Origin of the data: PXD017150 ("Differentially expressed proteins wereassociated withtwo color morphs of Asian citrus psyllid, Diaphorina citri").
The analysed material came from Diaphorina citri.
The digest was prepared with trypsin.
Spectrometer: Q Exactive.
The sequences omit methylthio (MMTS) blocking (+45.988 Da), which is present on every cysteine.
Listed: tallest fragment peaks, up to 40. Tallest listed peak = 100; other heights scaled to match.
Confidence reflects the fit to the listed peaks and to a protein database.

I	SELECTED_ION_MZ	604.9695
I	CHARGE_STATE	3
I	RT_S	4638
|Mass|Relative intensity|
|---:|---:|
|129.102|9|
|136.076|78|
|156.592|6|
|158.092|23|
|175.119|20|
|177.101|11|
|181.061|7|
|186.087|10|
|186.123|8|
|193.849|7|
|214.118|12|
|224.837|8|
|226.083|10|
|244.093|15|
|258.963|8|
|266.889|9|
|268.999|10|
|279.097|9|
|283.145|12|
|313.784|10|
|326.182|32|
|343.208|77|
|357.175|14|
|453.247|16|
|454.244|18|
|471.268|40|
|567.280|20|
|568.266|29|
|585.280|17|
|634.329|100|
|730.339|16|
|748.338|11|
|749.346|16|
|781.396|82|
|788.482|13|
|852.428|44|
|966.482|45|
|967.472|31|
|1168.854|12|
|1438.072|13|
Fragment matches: {"634.329": "y5", "781.396": "y6", "136.076": "Imm-Y", "343.208": "y3", "966.482": "y8", "852.428": "y7", "471.268": "y4", "326.182": "y3-NH3", "568.266": "b5-NH3", "158.092": "y1-NH3", "175.119": "y1", "567.280": "b5-H2O", "454.244": "y4-NH3", "585.280": "b5", "730.339": "b6-H2O", "244.093": "b2", "357.175": "b3", "214.118": "internal-VN", "748.338": "b6", "186.087": "internal-NA", "226.083": "b2-H2O", "279.097": "internal-DY", "186.123": "internal-VN-CO"}
Candidate sequences:
1. QDLLDYVNAFYQPAR: 0.99
Molecular formula: C83H121N21O25
Precursor error: +1.3 ppm
Bonds covered: 11 of 14
Species: Diaphorina citri
Neutral mass: 1811.887 Da
Residues the ladder does not order: Q1-D2, L4-D5, P13-A14